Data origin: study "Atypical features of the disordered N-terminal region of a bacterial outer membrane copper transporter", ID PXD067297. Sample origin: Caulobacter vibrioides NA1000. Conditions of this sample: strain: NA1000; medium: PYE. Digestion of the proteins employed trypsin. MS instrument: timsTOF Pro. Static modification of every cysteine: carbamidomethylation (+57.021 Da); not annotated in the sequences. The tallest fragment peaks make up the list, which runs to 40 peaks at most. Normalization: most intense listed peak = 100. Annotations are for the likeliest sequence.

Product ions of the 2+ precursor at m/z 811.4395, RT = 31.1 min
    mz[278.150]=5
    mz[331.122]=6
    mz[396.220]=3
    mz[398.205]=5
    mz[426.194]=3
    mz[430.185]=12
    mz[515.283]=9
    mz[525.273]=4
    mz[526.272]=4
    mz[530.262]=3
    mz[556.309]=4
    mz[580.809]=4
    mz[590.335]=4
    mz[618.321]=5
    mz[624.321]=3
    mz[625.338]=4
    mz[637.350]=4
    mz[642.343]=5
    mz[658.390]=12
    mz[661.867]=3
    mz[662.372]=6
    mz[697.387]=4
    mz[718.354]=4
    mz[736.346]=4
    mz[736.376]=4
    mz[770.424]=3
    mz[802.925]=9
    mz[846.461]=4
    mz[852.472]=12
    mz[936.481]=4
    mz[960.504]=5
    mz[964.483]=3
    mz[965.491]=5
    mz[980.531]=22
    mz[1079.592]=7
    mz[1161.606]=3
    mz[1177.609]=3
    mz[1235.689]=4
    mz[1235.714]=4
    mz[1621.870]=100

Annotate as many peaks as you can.
278.150 [y2 +MK] | 658.390 [y6] | 852.472 [y8 +GH] | 980.531 [y9 +Q] | 1079.592 [y10 +V] | 1235.689 [y12 +GV] | 661.867 [y13^2 +S] | 697.387 [y14^2 +A] | 642.343 [b7] | 964.483 [b10 +QGH] | 580.809 [b12^2 +PV] | 426.194 [b5-H2O] | 525.273 [b6-H2O] | 936.481 [a10] | 802.925 [p-NH3^2] | 1621.870 [p] | 331.122 [int. DASG]

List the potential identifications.
LDASGVVQGHPVALMK, 99%

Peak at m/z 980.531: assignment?
It is y9 at m/z 980.531: the last 9 residues (QGHPVALMK), charge 1+.

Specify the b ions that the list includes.
b7, b10 and b12.

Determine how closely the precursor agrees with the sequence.
Expected m/z 811.4402; deviation -0.8 ppm.

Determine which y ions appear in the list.
y2, y6, y8, y9, y10, y12, y13 and y14.